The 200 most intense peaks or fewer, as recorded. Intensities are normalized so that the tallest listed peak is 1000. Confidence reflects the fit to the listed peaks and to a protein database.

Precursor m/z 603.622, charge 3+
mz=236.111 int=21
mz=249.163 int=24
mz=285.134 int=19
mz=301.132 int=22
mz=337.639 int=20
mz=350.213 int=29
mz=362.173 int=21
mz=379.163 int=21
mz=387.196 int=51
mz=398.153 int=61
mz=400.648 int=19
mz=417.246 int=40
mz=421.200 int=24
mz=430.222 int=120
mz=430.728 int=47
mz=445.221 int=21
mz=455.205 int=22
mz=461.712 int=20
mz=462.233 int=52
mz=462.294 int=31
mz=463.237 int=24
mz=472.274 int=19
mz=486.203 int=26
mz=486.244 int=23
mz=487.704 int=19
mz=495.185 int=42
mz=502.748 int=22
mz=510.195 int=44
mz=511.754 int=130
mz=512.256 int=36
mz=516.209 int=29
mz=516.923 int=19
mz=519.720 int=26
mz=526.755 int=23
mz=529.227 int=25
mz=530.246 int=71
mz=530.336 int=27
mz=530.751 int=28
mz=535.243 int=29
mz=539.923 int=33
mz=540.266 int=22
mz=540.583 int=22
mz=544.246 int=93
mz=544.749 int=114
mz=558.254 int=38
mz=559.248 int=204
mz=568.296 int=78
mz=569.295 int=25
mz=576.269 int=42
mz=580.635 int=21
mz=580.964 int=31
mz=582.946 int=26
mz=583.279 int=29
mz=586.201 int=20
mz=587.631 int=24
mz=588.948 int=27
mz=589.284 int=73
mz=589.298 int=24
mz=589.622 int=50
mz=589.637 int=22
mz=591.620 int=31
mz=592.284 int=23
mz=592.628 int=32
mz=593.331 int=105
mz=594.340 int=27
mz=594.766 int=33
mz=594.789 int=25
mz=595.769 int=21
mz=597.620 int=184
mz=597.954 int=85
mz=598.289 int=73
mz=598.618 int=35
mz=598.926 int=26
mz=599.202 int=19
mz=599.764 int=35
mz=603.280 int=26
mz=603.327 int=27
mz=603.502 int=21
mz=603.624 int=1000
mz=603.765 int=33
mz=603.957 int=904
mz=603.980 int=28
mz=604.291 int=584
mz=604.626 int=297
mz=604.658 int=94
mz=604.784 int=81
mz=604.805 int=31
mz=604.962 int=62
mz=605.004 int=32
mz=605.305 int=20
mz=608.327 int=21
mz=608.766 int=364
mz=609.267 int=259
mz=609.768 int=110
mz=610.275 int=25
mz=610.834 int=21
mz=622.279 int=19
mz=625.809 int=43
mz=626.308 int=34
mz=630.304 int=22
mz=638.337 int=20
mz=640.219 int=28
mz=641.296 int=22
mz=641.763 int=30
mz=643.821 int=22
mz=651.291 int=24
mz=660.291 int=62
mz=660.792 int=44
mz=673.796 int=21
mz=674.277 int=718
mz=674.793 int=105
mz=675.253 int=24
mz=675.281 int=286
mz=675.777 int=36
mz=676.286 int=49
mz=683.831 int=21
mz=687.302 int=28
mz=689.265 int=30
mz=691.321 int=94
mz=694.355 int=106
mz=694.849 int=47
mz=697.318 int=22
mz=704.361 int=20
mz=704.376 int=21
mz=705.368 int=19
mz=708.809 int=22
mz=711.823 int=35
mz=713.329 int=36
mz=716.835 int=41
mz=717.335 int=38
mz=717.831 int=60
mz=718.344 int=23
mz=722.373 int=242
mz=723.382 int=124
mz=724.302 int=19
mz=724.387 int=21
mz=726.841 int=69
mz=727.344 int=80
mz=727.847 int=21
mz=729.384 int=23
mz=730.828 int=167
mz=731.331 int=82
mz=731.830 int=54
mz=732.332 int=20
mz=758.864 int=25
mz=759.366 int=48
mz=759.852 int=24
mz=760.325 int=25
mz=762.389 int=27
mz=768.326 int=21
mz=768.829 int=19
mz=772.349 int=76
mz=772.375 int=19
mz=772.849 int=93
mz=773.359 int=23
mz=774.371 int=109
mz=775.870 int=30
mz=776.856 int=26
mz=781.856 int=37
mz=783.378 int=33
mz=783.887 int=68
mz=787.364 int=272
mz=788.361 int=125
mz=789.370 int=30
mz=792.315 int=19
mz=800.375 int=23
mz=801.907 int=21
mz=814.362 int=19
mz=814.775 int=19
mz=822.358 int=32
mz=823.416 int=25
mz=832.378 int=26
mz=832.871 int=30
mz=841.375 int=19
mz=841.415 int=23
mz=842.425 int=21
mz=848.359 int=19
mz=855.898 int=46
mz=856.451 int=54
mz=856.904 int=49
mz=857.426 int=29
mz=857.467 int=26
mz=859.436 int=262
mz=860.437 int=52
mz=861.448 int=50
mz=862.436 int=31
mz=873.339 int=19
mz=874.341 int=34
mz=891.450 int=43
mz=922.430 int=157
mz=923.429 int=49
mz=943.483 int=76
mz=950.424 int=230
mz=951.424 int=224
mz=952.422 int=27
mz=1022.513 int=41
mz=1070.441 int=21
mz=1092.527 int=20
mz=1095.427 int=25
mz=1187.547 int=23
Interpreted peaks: y4 = 462.294 | y5 = 593.331 | y6 = 722.373 | y7 = 859.436 | y7++ = 430.222 | y8++ = 511.754 | y9++ = 568.296 | y10++ = 625.809 | b3 = 387.196 | b5 = 559.248 | b6 = 674.277 | b6++ = 337.639 | b7 = 787.364 | b8 = 950.424 | b9++ = 544.246 | b10++ = 608.766 | b12++ = 730.828 | y6-H2O = 704.361 | y8-H2O++ = 502.748 | b9-H2O++ = 535.243 | b10-H2O++ = 599.764 | b13-H2O++ = 772.349 | a7 = 759.366 | a8 = 922.430 | parent-H2O+++ = 597.620 | parent+++ = 603.624 | int(YH) = 301.132 | int(HEM) = 398.153 | y7++ 13C = 430.728 | y8++ 13C = 512.256 | b9++ 13C = 544.749 | parent-H2O+++ 13C = 597.954 | parent-H2O+++ 13C2 = 598.289 | parent-H2O+++ 13C3 = 598.618 | parent+++ 13C = 603.957 | parent+++ 13C2 = 604.291 | parent+++ 13C3 = 604.626 | b10++ 13C = 609.267 | b10++ 13C2 = 609.768 | b10++ 13C3 = 610.275 | y10++ 13C = 626.308 | b6 13C = 675.281 | b6 13C2 = 676.286 | y6-H2O 13C = 705.368 | y6 13C = 723.382 | y6 13C2 = 724.387 | b12++ 13C = 731.331 | b12++ 13C2 = 731.830 | b12++ 13C3 = 732.332 | b13-H2O++ 13C = 772.849 | b7 13C = 788.361 | b7 13C2 = 789.370 | y7 13C = 860.437 | a8 13C = 923.429 | b8 13C = 951.424 | b8 13C2 = 952.422
Possible identities: {"TREGN[+0.9840]DLYHEMITTK": "98%"}
Modifications: deamidation on N5; Elemental formula: C76H121N21O28S; Calculated mass: 1807.8411 Da; Matched intensity: 65%; Bond coverage: 9 of 14

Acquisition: This sample is of Adineta vaga origin. The sample was digested using trypsin. Source instrument: timsTOF Pro.